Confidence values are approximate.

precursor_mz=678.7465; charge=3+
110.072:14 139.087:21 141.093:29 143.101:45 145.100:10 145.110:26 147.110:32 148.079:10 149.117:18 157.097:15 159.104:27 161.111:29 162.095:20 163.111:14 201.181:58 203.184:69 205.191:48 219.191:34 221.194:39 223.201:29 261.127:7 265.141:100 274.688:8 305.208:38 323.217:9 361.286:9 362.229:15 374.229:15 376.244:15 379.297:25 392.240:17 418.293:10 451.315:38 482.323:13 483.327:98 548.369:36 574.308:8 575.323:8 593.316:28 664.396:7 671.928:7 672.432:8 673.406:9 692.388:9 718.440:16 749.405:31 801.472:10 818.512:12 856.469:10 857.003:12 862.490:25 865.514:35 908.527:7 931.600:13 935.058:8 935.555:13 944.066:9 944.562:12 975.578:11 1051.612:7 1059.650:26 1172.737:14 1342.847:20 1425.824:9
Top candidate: (itraq8)-SSNVGLIQLNRPK(itraq8) - high
Modified residues: an iTRAQ 8-plex tag on the N-terminus and an iTRAQ 8-plex tag on K13; Formula: C75[13C]14H156N26[15N]2O25; Theoretical neutral mass: 2033.2207 Da; Matched intensity: 21%; Measured neutral mass: 2033.218 Da
Labelled peaks: 451.315 (y1); 548.369 (y2); 274.688 (y2^2); 818.512 (y4); 931.600 (y5); 1059.650 (y6); 1172.737 (y7); 1342.847 (y9); 671.928 (y9^2); 392.240 (b1); 593.316 (b3); 692.388 (b4); 749.405 (b5); 862.490 (b6); 975.578 (b7); 672.432 (y9^2 isotope)

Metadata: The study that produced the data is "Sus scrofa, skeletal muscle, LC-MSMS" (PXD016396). Organism(s): Sus scrofa domesticus. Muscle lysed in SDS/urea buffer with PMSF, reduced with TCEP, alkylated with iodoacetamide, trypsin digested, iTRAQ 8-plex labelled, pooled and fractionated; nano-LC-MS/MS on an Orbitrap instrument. Experimental condition: run type: fraction series; strain: Duroc x Landrace x Large White crossbred; material: longissimus dorsi skeletal muscle; multiplexed diets: control (1.31% lysine), lysine deficiency (0.83% lysine), lysine rescue, pooled reference; fraction: 12. The digestion used trypsin. The fragmentation method was HCD, and the measurements were made on Orbitrap Fusion.